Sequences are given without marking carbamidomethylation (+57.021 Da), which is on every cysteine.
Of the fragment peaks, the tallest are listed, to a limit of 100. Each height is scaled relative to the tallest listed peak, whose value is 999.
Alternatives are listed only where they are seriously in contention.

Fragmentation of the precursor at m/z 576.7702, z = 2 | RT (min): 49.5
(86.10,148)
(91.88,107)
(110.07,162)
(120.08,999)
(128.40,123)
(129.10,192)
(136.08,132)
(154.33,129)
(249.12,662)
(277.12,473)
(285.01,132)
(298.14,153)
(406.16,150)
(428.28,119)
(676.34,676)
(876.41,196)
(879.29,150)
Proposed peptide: FEEAPAEFGR
Conf.: 90%
Close rivals: none in contention
PTMs: none | Chemical formula: C52H73N13O17 | Theoretical neutral mass: 1151.5247 Da | Precursor error: +1.0 ppm | Share of listed intensity explained: 70% | Backbone bonds with an ion: 3 of 9 | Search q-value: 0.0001 | Protein match: Transcription termination/antitermination protein NusA (nusA, A0A0H2UP18) | Residues: 95-104 | Species: Streptococcus pneumoniae | Order not fixed by the main ion series: F1-E2, P5-R10
Peak annotations: 120.08 is Imm-F, 249.12 is a2, 277.12 is b2, 298.14 is internal EAP, 406.16 is b3, 676.34 is y6, 876.41 is y8

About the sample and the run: The sample was obtained from Streptococcus pneumoniae TIGR4. Conditions of this sample: strain: TIGR4; material: purified 70S ribosome; extract: in-gel trypsin digest, three gel slices. The enzyme used for digestion was trypsin. The experiment used Q Exactive HF as its mass spectrometer.